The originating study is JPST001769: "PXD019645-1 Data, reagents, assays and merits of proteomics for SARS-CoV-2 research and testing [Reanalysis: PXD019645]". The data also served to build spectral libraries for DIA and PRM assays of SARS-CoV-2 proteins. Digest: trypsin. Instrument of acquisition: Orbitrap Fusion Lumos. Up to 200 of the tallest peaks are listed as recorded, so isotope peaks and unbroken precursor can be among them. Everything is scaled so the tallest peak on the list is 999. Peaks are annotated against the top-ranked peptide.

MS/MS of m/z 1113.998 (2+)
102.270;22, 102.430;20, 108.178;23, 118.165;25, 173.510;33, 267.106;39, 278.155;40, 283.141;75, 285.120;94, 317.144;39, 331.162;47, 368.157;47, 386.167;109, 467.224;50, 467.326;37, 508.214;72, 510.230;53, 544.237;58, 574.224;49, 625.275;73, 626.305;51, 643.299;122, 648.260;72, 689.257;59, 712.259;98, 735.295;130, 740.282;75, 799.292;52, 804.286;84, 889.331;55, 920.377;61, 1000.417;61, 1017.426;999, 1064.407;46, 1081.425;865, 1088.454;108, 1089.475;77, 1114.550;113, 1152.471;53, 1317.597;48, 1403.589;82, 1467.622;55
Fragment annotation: 278.155 y2; 283.141 PGQ internal; 317.144 GSAT internal; 331.162 b4; 508.214 y4; 643.299 b8-H2O; 712.259 y6; 799.292 y7; 920.377 y9-CH4SO; 1064.407 y10-NH3; 1081.425 y10; 1152.471 y11; 1467.622 y14
Likeliest peptide: VSGSATGTVSDLAPGQSGM(ox)DDMK
Reliability: fairly confident, 90%
PTMs: oxidation on M19
Theoretical neutral mass: 2225.9780 Da
Share of listed intensity explained: 37%
Measured neutral mass: 2225.981 Da
Order not fixed by the main ion series: V1-S4, A5-V9, S10-L12, P14-Q16, G18-M19, M22-K23